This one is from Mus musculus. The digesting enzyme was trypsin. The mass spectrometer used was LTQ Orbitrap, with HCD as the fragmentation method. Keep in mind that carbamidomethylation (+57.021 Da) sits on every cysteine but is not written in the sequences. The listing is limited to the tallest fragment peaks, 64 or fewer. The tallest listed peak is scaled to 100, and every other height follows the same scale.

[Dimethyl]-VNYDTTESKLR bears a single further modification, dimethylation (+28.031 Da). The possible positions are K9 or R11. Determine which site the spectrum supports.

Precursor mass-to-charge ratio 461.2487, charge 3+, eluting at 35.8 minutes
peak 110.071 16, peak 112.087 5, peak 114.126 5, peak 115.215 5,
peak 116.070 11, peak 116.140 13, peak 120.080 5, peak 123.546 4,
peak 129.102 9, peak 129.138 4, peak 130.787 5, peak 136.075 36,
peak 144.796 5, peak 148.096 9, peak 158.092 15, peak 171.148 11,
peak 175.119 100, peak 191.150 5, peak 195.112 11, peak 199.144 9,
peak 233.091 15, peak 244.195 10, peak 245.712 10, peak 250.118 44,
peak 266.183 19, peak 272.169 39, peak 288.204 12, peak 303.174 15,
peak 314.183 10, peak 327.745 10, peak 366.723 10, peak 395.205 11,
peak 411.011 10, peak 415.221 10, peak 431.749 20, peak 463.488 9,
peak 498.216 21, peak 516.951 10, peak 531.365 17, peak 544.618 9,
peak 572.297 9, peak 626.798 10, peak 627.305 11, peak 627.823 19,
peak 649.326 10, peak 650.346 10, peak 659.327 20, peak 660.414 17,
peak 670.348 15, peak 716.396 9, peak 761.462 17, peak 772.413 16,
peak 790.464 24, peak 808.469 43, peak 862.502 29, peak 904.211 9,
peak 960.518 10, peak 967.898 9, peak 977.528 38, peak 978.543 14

The evidence from y1 at 175.119 and y2 at 288.204 fits K9 and not R11. Site assignment: K9 ([Dimethyl]-VNYDTTESK[Dimethyl]LR).

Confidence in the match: highly likely, 90%
Explained peaks:
mz,ion
112.09,R-17 immonium
136.08,Y immonium
158.09,y1-17
175.12,y1
266.18,y4^2
288.20,y2
431.75,y7^2
531.37,y4
627.82,y10^2
660.41,y5
761.46,y6
862.50,y7
960.52,y8-17
977.53,y8